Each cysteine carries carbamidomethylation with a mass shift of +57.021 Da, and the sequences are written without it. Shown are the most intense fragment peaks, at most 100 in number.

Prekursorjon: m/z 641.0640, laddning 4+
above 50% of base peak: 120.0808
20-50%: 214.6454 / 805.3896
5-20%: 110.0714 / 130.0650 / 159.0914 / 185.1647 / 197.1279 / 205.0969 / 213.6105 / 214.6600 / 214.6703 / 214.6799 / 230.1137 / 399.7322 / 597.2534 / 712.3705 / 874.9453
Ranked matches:
1. FGGDGLHEPLDWTQEEGKVTAFK - 60%
Observed mass: 2560.227 Da
Marked peaks:
y12 2+	712.3705
y15 2+ +PLD	874.9453
y22 3+	805.3896
b2 +FG	205.0969
int. TQ	230.1137
immonium H	110.0714
immonium F	120.0808
immonium W	159.0914

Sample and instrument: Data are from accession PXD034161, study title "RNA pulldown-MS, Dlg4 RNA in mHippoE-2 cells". The biological source of the sample is Mus musculus. Experimental condition: strain: mHippoE-2; material: hippocampal cell line lysate; extract: RNA pulldown, streptavidin-agarose, biotin elution. The protein sample was treated with trypsin for digestion. Measured on Q Exactive HF.